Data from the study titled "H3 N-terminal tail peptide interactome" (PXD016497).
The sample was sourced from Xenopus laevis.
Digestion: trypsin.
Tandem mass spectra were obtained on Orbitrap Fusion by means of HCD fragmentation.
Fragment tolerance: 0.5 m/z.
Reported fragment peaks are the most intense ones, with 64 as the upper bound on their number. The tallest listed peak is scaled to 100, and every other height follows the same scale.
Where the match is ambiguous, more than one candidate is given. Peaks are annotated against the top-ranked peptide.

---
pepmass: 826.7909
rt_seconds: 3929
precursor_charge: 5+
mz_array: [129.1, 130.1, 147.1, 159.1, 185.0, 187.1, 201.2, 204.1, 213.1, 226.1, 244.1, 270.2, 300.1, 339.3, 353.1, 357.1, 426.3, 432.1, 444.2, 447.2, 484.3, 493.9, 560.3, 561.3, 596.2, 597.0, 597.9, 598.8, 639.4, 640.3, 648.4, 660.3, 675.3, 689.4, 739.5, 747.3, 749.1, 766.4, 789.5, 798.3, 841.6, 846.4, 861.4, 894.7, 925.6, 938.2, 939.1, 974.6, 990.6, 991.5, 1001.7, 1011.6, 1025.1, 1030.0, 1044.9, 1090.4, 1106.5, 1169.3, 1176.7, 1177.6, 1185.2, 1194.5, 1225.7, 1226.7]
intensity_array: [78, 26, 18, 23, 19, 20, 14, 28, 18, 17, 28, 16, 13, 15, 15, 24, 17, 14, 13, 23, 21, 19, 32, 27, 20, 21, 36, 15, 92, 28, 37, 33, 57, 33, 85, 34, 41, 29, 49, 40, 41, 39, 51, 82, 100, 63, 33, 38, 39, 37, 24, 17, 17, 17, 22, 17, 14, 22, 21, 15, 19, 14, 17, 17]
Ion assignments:
y1 147.1
y2 204.1
y4 447.2
y5 560.3
y6 675.3
y7 861.4
y8 974.6
y19++ 990.6
y21++ 1090.4
y23++ 1176.7
y25+++ 846.4
b3 353.1
b6 660.3
b7 747.3
b9++ 484.3
b11 1194.5
b11++ 597.9
b12++ 648.4
b15++ 798.3
b16++ 841.6
y1-H2O 129.1
y2-NH3 187.1
immonium W 159.1
Proposed peptide: TNHIGHSGYLNTVTVSPDGSLCASGGKDGQAMLWDLNEGK 0.90
PTMs: none
Theoretical neutral mass: 4128.9269 Da
Matched intensity: 38%
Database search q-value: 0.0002
Neutral mass: 4128.918 Da